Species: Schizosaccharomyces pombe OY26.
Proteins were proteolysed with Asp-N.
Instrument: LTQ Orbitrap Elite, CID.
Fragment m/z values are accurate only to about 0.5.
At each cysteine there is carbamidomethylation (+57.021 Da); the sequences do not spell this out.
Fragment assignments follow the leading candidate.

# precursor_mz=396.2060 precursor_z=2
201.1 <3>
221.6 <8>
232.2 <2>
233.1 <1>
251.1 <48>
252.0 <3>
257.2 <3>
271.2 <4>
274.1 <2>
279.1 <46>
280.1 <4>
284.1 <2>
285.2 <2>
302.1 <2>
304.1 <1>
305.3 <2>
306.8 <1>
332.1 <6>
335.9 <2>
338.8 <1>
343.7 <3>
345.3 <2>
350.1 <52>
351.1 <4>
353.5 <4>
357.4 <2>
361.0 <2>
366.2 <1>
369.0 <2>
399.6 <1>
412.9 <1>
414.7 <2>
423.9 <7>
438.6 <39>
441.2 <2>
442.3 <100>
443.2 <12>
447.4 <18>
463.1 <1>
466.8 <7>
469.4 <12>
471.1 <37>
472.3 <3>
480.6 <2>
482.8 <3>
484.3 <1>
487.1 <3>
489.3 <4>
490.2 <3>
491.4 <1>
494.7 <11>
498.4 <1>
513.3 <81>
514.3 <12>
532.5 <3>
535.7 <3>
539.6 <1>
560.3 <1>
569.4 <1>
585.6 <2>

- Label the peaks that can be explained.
  y3 +LGR (345.3); y4 +P (442.3); y5 +A (513.3); y5(2+) (257.2); b2 +DY (279.1); b3 +A (350.1); b4 +P (447.4); b3-18 (332.1); a2 (251.1); b3 13C (351.1); y4 13C (443.2); y5 13C (514.3)

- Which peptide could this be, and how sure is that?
    DYAPLGR 99%

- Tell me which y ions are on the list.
  y3, y4 and y5.

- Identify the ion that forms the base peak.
  m/z: 442.3 | Ion: y4 | Description: the last 4 residues (PLGR), charge 1+

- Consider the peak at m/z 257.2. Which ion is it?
  The ion y5(2+) accounts for m/z 257.2: the last 5 residues (APLGR), charge 2+.